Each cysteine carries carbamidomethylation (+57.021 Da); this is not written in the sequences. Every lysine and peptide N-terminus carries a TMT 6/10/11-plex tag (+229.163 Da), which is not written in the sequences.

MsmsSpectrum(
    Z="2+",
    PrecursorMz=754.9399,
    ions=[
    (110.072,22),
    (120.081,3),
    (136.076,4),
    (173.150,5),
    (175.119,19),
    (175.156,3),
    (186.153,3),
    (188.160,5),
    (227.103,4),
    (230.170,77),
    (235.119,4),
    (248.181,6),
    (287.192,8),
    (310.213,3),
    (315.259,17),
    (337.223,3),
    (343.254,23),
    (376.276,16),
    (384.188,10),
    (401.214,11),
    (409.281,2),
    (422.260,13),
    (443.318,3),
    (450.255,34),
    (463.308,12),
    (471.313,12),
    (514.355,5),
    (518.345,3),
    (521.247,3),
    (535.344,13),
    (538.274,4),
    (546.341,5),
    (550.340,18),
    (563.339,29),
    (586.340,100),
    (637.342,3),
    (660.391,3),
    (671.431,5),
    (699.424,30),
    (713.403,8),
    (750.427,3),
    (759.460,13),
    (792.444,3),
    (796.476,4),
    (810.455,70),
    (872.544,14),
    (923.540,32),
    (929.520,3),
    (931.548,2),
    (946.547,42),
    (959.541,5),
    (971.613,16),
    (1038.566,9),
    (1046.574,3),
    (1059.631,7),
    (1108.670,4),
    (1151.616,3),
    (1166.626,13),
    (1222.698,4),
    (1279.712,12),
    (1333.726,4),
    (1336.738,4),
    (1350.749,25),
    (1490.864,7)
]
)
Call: IQDLPYSSK
Chance of being right: 0.99
PTMs: only the fixed ones
Chemical formula: C63[13C]8H115N13[15N]2O20
Calculated monoisotopic mass: 1507.8652 Da
Precursor neutral mass: 1507.865 Da
Stretches of unproven order: none
Ion assignments: y1 (376.276), y2 (463.308), y3 (550.340), y4 (713.403), y5 (810.455), y6 (923.540), y7 (1038.566), y8 (1166.626), b1 (343.254), b2 (471.313), b3 (586.340), b4 (699.424), b5 (796.476), b6 (959.541), b7 (1046.574), y5-H2O (792.444), a1 (315.259), a2 (443.318), a4 (671.431), a6 (931.548), imm(Y) (136.076), cleaved tag (230.170)

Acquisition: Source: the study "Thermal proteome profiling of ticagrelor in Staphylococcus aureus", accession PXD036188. This one is from Staphylococcus aureus. Cells or lysate treated with ticagrelor doses, heated across a temperature range; soluble protein collected, processed by modified SP3, trypsin-digested, TMT-labelled, analysed by shotgun LC-MS/MS on a Q Exactive Orbitrap. Sample details: tmt mix: ticagrelor doses and temperatures (2D thermal proteome profiling). The proteins had been digested by trypsin. Spectrometer: Q Exactive.